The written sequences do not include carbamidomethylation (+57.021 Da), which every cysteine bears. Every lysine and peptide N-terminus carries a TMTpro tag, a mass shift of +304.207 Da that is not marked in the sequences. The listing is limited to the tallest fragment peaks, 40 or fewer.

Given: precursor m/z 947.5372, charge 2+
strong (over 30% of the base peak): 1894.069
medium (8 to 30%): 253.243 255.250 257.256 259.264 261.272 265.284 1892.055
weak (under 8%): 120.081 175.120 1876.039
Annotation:
m/z 120.081: imm. F
m/z 175.120: y1
m/z 1894.069: p
Assignment: QVAVSNVFQEVTLR [60%]

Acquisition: Source organism: Cricetulus griseus. Experimental condition: run type: fraction series; strain: CHO-K1 GS; material: cells; extract: tryptic peptides, high pH reversed-phase fraction; fraction: fraction 3. The digesting enzyme was trypsin. Data acquired on timsTOF Pro.